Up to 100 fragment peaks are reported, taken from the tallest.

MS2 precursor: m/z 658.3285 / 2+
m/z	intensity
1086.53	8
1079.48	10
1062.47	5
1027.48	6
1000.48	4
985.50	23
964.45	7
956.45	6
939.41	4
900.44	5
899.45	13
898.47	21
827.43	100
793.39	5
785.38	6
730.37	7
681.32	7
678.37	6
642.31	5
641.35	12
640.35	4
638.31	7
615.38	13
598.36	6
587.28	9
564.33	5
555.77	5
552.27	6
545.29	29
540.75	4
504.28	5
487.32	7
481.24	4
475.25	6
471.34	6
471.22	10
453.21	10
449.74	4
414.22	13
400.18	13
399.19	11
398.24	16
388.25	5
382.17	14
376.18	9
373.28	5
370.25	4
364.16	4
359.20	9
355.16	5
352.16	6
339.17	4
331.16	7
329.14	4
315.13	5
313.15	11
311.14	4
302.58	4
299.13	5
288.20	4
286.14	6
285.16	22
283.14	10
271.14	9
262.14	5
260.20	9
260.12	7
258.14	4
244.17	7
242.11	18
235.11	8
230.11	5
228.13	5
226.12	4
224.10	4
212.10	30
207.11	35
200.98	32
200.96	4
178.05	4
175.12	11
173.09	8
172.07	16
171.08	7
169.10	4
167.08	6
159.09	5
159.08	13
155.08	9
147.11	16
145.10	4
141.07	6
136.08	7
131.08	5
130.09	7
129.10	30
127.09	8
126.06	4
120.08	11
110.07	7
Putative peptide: ASATSAPANPTAEK (prob. 99%)
Chemical formula: C54H90N16O22 | Precursor mass error: +0.7 ppm | Intensity explained: 42% | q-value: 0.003 | From protein: Protein Wnt (GEV33_012642, A0A8J6H961) | Taxon: Tenebrio molitor | Precursor neutral mass: 1314.642 Da | Cleavage: one end was not made by the enzyme | Order not fixed by the main ion series: A1-S2, A8-N9, P10-E13
Peak annotations: 129.10 y1-18; 130.09 y1-17; 131.08 a2; 141.07 b2-18; 147.11 y1; 159.08 b2; 212.10 b3-18; 230.11 b3; 242.11 int SAT-18; 258.14 y2-18; 260.12 int SAT; 283.14 int PAN; 313.15 b4-18; 331.16 b4; 399.19 int PTAE; 400.18 b5-18; 414.22 y8^2; 449.74 y9^2; 471.22 b6-18; 481.24 int PANPT; 545.29 y5; 642.31 y6-17; 730.37 y7; 827.43 y8; 898.47 y9; 985.50 y10

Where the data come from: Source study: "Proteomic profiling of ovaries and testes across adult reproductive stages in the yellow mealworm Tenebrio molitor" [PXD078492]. Biological source: Tenebrio molitor. The sample: material: ovary; time: 1 days post-eclosion. Protease: trypsin. The measurements used Q Exactive HF as the mass spectrometer and HCD for fragmentation.